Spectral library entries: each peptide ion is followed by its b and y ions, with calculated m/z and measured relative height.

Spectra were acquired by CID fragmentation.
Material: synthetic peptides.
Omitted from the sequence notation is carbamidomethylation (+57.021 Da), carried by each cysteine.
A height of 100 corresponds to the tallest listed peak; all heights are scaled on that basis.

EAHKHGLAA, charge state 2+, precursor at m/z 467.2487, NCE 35
161.092, 4 y(2)
201.087, 4 b(2)
274.176, 1 y(3)
302.154, 1 b(5)^2
330.664, 3 b(6)^2
331.198, 3 y(4)
338.146, 5 b(3)
367.209, 1 y(7)^2
387.206, 15 b(7)^2
402.727, 2 y(8)^2
422.725, 100 b(8)^2
468.257, 1 y(5)
603.300, 1 b(5)
660.321, 3 b(6)
733.410, 5 y(7)
773.405, 6 b(7)
804.448, 1 y(8)
844.442, 2 b(8)

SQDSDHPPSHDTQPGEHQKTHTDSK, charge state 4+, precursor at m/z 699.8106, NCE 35
216.098, 6 b(2)
234.145, 9 y(2)
294.143, 1 y(5)^2
331.125, 4 b(3)
349.172, 2 y(3)
363.485, 1 b(10)^3
450.219, 1 y(4)
472.743, 2 y(8)^2
498.243, 1 y(13)^3
531.925, 1 y(14)^3
533.184, 7 b(5)
541.273, 4 y(9)^2
570.268, 1 y(15)^3
572.568, 1 b(16)^3
602.237, 10 b(11)^2
605.794, 1 y(10)^2
615.954, 2 y(16)^3
618.254, 1 b(17)^3
644.965, 2 y(17)^3
652.761, 4 b(12)^2
660.940, 15 b(18)^3
670.243, 14 b(6)
677.316, 4 y(18)^3
682.831, 44 y(12)^2
688.326, 5 y(6)
716.790, 2 b(13)^2
746.861, 1 y(13)^2
755.353, 12 y(20)^3
767.295, 1 b(7)
783.008, 10 b(21)^3
793.695, 6 y(21)^3
793.827, 6 b(15)^2
797.384, 11 y(14)^2
816.421, 9 y(7)
816.690, 9 b(22)^3
822.706, 14 y(22)^3
855.032, 100 b(23)^3
858.348, 4 b(16)^2
864.348, 1 b(8)
884.043, 4 b(24)^3
926.878, 4 b(17)^2
944.480, 3 y(8)
951.380, 1 b(9)
966.943, 2 y(17)^2
990.907, 1 b(18)^2
1063.996, 19 y(19)^2
1088.439, 2 b(10)
1132.526, 2 y(20)^2
1304.514, 1 b(12)
1364.655, 2 y(12)
1432.572, 1 b(13)

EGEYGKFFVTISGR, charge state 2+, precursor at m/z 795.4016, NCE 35
232.140, 2 y(2)
316.114, 5 b(3)
319.172, 9 y(3)
390.224, 1 y(7)^2
406.185, 1 b(7)^2
432.257, 9 y(4)
479.177, 4 b(4)
527.806, 5 y(9)^2
533.304, 38 y(5)
536.199, 4 b(5)
556.317, 8 y(10)^2
632.373, 25 y(6)
636.319, 4 b(11)^2
637.848, 44 y(11)^2
664.294, 13 b(6)
702.370, 7 y(12)^2
708.346, 4 b(13)^2
730.880, 59 y(13)^2
779.441, 63 y(7)
811.362, 8 b(7)
926.509, 100 y(8)
958.430, 6 b(8)
1054.604, 15 y(9)
1057.499, 9 b(9)
1111.626, 35 y(10)
1158.547, 3 b(10)
1271.631, 4 b(11)
1274.689, 7 y(11)
1358.663, 2 b(12)
1403.732, 1 y(12)
1415.684, 4 b(13)
1460.753, 2 y(13)

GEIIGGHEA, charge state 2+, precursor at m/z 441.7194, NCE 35
187.071, 12 b(2)
219.098, 1 y(2)
292.145, 1 y(6)^2
300.155, 37 b(3)
348.687, 31 y(7)^2
356.156, 2 y(3)
397.196, 10 b(8)^2
413.178, 68 y(4)
413.209, 68 y(8)^2
413.239, 68 b(4)
470.199, 100 y(5)
470.261, 100 b(5)
527.282, 1 b(6)
583.283, 58 y(6)
664.341, 1 b(7)
696.367, 18 y(7)
793.384, 2 b(8)

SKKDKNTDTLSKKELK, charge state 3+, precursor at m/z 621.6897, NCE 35
195.123, 1 y(3)^2
216.134, 13 b(2)
259.171, 1 y(4)^2
260.197, 18 y(2)
294.179, 1 b(5)^2
323.218, 1 y(5)^2
344.229, 4 b(3)
351.201, 1 b(6)^2
366.734, 3 y(6)^2
389.239, 4 y(3)
401.725, 3 b(7)^2
423.276, 3 y(7)^2
459.238, 20 b(8)^2
459.256, 20 b(4)
473.800, 38 y(8)^2
509.762, 9 b(9)^2
517.334, 10 y(4)
531.314, 1 y(9)^2
566.304, 26 b(10)^2
581.838, 2 y(10)^2
587.351, 12 b(5)
609.820, 85 b(11)^2
638.859, 7 y(11)^2
645.429, 7 y(5)
673.867, 13 b(12)^2
701.394, 2 b(6)
702.906, 22 y(12)^2
732.461, 27 y(6)
737.915, 13 b(13)^2
760.420, 31 y(13)^2
802.436, 100 b(14)^2
802.442, 100 b(7)
824.467, 70 y(14)^2
845.545, 10 y(7)
858.978, 44 b(15)^2
888.515, 1 y(15)^2
917.469, 33 b(8)
946.593, 11 y(8)
1018.516, 3 b(9)
1061.620, 2 y(9)
1131.600, 6 b(10)
1162.668, 1 y(10)
1218.632, 1 b(11)
1276.711, 2 y(11)
1346.727, 1 b(12)
1404.806, 1 y(12)
1519.833, 1 y(13)

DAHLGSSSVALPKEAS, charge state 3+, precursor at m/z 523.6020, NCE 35
177.087, 2 y(2)
187.071, 2 b(2)
219.111, 2 b(4)^2
266.142, 11 y(5)^2
291.138, 1 b(6)^2
306.130, 1 y(3)
322.684, 8 y(6)^2
324.130, 2 b(3)
334.654, 1 b(7)^2
358.203, 6 y(7)^2
378.170, 3 b(8)^2
407.737, 5 y(8)^2
427.704, 16 b(9)^2
434.225, 4 y(4)
437.214, 6 b(4)
451.253, 5 y(9)^2
463.222, 41 b(10)^2
494.236, 11 b(5)
494.769, 11 y(10)^2
519.764, 1 b(11)^2
531.277, 100 y(5)
538.285, 1 y(11)^2
568.291, 2 b(12)^2
581.268, 2 b(6)
623.338, 2 y(13)^2
632.338, 5 b(13)^2
644.361, 17 y(6)
668.300, 4 b(7)
691.867, 2 y(14)^2
696.859, 23 b(14)^2
715.398, 27 y(7)
727.386, 2 y(15)^2
732.378, 92 b(15)^2
755.332, 5 b(8)
814.467, 2 y(8)
854.400, 9 b(9)
901.499, 1 y(9)
925.437, 22 b(10)
1038.521, 4 b(11)
1075.563, 1 y(11)

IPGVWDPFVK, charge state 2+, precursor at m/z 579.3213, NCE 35
211.144, 3 b(2)
246.181, 2 y(2)
268.166, 40 b(3)
303.168, 1 y(5)^2
367.234, 7 b(4)
393.250, 1 y(3)
396.208, 2 y(6)^2
445.742, 3 y(7)^2
474.253, 3 y(8)^2
490.302, 61 y(4)
522.779, 99 y(9)^2
553.313, 5 b(5)
605.329, 3 y(5)
668.340, 38 b(6)
765.393, 2 b(7)
791.409, 29 y(6)
890.477, 100 y(7)
912.461, 5 b(8)
947.499, 18 y(8)
1011.530, 5 b(9)
1044.551, 8 y(9)

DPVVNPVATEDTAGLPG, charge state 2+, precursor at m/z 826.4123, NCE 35
286.176, 1 y(3)
312.155, 2 b(3)
343.198, 2 y(4)
411.224, 3 b(4)
414.235, 1 y(5)
515.282, 2 y(6)
525.267, 5 b(5)
622.320, 3 b(6)
630.309, 2 y(7)
721.388, 8 b(7)
759.352, 7 y(8)
792.425, 8 b(8)
860.400, 5 y(9)
893.473, 5 b(9)
931.437, 5 y(10)
1022.515, 4 b(10)
1030.505, 7 y(11)
1127.558, 4 y(12)
1137.542, 2 b(11)
1238.590, 2 b(12)
1241.601, 3 y(13)
1309.627, 8 b(13)
1340.669, 1 y(14)
1366.649, 10 b(14)
1439.738, 1 y(15)
1479.733, 100 b(15)
1536.790, 1 y(16)

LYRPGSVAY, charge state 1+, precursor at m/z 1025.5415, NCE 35
352.187, 1 y(3)
433.256, 88 b(3)
439.219, 1 y(4)
496.240, 1 y(5)
530.309, 4 b(4)
587.330, 6 b(5)
593.293, 86 y(6)
674.362, 10 b(6)
749.394, 19 y(7)
773.430, 18 b(7)
844.468, 100 b(8)
912.457, 13 y(8)